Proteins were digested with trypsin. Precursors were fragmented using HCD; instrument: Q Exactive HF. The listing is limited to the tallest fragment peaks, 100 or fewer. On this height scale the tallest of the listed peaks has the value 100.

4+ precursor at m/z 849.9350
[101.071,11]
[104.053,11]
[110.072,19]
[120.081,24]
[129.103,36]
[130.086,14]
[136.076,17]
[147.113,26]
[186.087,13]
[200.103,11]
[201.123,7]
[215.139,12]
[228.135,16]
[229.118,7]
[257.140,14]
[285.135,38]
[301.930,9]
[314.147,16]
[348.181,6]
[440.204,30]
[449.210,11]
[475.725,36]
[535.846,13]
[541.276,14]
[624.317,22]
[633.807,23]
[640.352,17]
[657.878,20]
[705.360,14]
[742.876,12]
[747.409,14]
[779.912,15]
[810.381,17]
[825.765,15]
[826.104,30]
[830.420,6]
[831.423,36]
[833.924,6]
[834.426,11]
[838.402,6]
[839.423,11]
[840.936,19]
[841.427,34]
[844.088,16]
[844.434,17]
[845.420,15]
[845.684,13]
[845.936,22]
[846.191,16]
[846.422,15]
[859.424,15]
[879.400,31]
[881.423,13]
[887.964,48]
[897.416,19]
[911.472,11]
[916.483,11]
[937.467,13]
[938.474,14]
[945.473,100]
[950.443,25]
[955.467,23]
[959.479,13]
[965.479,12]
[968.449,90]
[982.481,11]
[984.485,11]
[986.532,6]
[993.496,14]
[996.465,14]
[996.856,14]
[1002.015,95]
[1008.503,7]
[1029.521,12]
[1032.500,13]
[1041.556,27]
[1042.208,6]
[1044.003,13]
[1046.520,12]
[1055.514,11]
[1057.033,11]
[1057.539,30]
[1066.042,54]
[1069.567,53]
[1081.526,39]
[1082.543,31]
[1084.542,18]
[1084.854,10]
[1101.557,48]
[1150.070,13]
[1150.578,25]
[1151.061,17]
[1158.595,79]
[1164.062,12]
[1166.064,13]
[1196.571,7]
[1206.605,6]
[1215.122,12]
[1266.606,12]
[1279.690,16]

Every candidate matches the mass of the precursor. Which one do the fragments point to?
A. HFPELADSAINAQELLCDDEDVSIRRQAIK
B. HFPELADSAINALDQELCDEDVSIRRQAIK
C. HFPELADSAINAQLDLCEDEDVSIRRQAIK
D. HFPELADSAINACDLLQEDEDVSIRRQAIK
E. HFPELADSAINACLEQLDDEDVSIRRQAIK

HFPELADSAINAQLDLCEDEDVSIRRQAIK, choice C. Looking at matched b and y ions, we get 20 for A, 20 for B, 24 for C, 20 for D and 19 for E.

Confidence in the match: 0.90
Peak assignments:
mz,ion
147.113,y1 +K
535.846,y9^2
657.878,y11^2 +ED
779.912,y13^2 +ED
831.423,y14^2 +C
887.964,y15^2 +L
945.473,y16^2 +D
1002.015,y17^2 +L
1066.042,y18^2 +Q
1101.557,y19^2 +A
1158.595,y20^2 +N
1215.122,y21^2 +I
285.135,b2 +HF
624.317,b5 +PEL
348.181,b6^2 +A
810.381,b7 +D
897.416,b8 +S
449.210,b8^2
968.449,b9 +A
1081.526,b10 +I
541.276,b10^2
1266.606,b12 +NA
633.807,b12^2
1046.520,b28^3
129.103,y1-18
130.086,y1-17
993.496,y17-17^2
1057.033,y18-18^2
1057.539,y18-17^2
1150.070,y20-17^2
1206.605,y21-17^2
879.400,b8-18
440.204,b8-18^2
950.443,b9-18
475.725,b9-18^2
859.424,b16-18^2
257.140,a2
845.420,precursor-18^4
845.684,precursor-17^4
186.087,internal-NA
200.103,internal-AQ
201.123,internal-SI
228.135,internal-IN
229.118,internal-LD
314.147,internal-NAQ
101.071,Q immonium
110.072,H immonium
120.081,F immonium
845.936,precursor-17^4 isotope
846.191,precursor-17^4 2nd isotope
1150.578,y20-17^2 isotope